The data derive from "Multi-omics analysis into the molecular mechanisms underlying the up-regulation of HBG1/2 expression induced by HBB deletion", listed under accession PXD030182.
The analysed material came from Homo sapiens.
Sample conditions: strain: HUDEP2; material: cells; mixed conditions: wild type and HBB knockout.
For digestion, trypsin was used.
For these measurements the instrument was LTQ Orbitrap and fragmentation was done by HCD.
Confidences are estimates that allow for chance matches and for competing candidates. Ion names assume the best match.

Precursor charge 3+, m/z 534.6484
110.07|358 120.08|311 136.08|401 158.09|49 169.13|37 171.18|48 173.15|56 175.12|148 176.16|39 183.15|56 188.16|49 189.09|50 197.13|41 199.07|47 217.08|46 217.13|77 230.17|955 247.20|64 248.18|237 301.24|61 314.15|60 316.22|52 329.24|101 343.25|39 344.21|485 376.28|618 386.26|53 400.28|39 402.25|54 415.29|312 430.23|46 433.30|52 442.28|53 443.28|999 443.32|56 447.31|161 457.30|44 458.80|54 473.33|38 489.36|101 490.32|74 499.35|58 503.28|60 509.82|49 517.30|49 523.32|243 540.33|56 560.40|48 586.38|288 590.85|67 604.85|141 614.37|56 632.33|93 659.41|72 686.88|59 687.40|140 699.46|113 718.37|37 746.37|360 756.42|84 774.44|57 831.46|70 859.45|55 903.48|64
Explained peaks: 376.28 -> y1, 489.36 -> y2, 586.38 -> y3, 699.46 -> y4, 344.21 -> b1, 443.28 -> b2, 540.33 -> b3, 687.40 -> b4, 774.44 -> b5, 903.48 -> b6, 756.42 -> b5-H2O, 316.22 -> a1, 415.29 -> a2, 659.41 -> a4, 169.13 -> int(VP-CO), 189.09 -> int(SE-CO), 197.13 -> int(VP), 199.07 -> int(SE-H2O), 217.08 -> int(SE), 120.08 -> immonium F, 230.17 -> cleaved tag
Proposed sequence: [TMT6plex]-NVPFSELN[Ammonia-loss]LK[TMT6plex] - more likely than not, 75%; something else - less likely, 25%